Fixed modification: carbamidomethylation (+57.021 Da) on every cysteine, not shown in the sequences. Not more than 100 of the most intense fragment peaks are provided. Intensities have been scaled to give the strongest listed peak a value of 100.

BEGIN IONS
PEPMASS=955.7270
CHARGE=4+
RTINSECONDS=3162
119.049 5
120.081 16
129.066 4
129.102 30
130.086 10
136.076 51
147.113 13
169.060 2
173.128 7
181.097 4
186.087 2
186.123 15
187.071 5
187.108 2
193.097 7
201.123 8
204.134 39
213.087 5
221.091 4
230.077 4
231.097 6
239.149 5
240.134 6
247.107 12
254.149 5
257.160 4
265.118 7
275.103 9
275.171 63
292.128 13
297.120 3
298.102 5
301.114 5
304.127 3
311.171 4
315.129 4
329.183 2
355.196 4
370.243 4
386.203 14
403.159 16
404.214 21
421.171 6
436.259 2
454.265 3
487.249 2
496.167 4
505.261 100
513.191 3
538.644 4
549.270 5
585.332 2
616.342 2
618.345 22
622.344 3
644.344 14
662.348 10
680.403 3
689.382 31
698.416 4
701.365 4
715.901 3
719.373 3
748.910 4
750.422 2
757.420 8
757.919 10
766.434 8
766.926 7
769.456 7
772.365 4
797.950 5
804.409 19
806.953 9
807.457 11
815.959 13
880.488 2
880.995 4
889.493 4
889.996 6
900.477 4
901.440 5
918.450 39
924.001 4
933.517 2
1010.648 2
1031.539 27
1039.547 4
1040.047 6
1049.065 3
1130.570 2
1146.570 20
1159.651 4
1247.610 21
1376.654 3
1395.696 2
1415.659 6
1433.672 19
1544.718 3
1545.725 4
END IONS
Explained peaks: 120.081 F immonium, 129.066 internal AG, 129.102 y1-H2O, 130.086 y1-NH3, 136.076 Y immonium, 147.113 y1, 169.060 internal GE-H2O, 173.128 internal SL-CO, 186.087 internal QG, 186.123 y2-H2O, 187.071 internal GE, 187.108 y2-NH3, 193.097 internal GY-CO, 201.123 internal SL, 204.134 y2, 213.087 internal ET-H2O, 221.091 internal GY, 230.077 internal ND, 231.097 internal ET, 257.160 y3-H2O, 265.118 a2, 275.103 b2-H2O, 275.171 y3, 292.128 internal YQ, 297.120 internal QGE-H2O, 301.114 internal NDA, 311.171 internal LQS-H2O, 315.129 internal QGE, 329.183 internal LQS, 370.243 internal QKI, 386.203 y4-H2O, 403.159 b3-H2O, 404.214 y4, 421.171 b3, 487.249 y5-H2O, 505.261 y5, 549.270 b4, 618.345 y6, 622.344 b17+++, 644.344 b5-H2O, 662.348 b5, 689.382 y7, 701.365 b6-H2O, 715.901 b13++, 719.373 b6, 757.420 b14-H2O++, 757.919 b14-NH3++, 766.434 b14++, 772.365 y15-H2O++, 804.409 y8, 806.953 b15-H2O++, 807.457 b15-NH3++, 815.959 b15++, 880.488 b16-H2O++, 889.493 b16++, 889.996 b16++ iso1, 918.450 y9, 924.001 b17-H2O++, 1031.539 y10, 1039.547 b20-H2O++, 1040.047 b20-NH3++, 1146.570 y11, 1159.651 b10, 1247.610 y12, 1376.654 y13, 1415.659 y14-H2O, 1433.672 y14, 1544.718 y15-NH3, 1545.725 y15-NH3 iso1
Candidate: EYQKIGKALQSLATVFSSSGYQGETDLNDAITEAGK
Estimated confidence: 0.99
Also possible: -
Modifications: none
Monoisotopic mass: 3818.8850 Da
Matched intensity: 87%
Protein match: Sorting nexin-9 (SNX9, Q9Y5X1)
Species: Homo sapiens
Order taken from the database: E1-Q3, K7-Q10, S11-A13, S18-Q22

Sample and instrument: Sample from Homo sapiens. The digestion used trypsin. Method used for fragmentation: HCD.